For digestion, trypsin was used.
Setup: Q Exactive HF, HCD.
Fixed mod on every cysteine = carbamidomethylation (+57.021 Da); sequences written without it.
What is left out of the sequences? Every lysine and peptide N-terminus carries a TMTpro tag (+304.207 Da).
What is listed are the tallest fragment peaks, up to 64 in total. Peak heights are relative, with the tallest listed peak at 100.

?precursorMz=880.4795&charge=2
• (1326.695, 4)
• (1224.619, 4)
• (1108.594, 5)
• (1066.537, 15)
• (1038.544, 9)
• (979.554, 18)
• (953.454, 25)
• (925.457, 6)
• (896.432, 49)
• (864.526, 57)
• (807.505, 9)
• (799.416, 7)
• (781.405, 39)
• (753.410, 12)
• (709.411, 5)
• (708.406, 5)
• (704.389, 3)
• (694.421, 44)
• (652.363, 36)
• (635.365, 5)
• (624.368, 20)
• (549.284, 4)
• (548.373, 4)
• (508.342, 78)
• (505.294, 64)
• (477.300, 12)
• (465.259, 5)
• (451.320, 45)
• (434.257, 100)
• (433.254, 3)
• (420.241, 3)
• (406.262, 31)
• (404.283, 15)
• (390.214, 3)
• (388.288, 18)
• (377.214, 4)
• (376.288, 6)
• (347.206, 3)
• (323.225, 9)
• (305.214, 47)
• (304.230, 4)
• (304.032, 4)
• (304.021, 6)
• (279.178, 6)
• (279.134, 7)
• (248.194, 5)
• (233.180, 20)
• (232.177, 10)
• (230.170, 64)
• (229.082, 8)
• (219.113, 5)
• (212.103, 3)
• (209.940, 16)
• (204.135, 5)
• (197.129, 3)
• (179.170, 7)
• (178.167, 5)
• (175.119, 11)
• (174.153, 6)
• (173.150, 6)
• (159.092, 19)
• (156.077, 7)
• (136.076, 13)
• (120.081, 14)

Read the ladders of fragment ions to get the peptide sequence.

The neutral mass of the precursor (m/z 880.4795, 2+) is 1758.944 Da.

In the y series, reading runs from the C-terminus and begins at water plus a proton (19.018):
y1 451.320: +432.302 = K(+304.21)
y2 508.342: +57.022 = G
y3 694.421: +186.079 = W
y4 807.505: +113.084 = L/I
y5 864.526: +57.021 = G
y6 979.554: +115.028 = tentatively D
y7 1108.594: +129.040 = E
y9 1326.695: +218.101 = a gap consistent with A + F
From the final y ion to the full peptide (MH+): 433.26 = E with the terminal +304.21

b series from the N-terminal end, starting value H+ (1.007):
b1 434.257: +433.250 = E with the terminal +304.21
b2 505.294: +71.037 = A
b3 652.363: +147.069 = F
b4 781.405: +129.042 = E
b5 896.432: +115.027 = tentatively D
b6 953.454: +57.022 = G
b7 1066.537: +113.083 = L/I
Subtract the last b ion from the whole peptide (MH+, less water): 675.40 = a gap, not read here

From these steps alone: EAFE[115.027 Da]GLWGK. Leu and Ile weigh the same, so both are written L.

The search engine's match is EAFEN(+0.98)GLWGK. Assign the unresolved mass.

115.027: N(+0.98), 115.027 by calculation
Total: 1758.944 Da calculated, 1758.944 Da from the precursor.

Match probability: 99%
Peaks accounted for: imm(F) 120.081, imm(W) 159.092, int. AF 219.113, cleaved tag 305.214, a1 406.262, b1 434.257, y1 451.320, a2 477.300, b2 505.294, y2 508.342, a3 624.368, b3 652.363, y3 694.421, a4 753.410, b4 781.405, y4 807.505, y5 864.526, b5 896.432, a6 925.457, b6 953.454, y6 979.554, a7 1038.544, b7 1066.537, y7 1108.594, y9 1326.695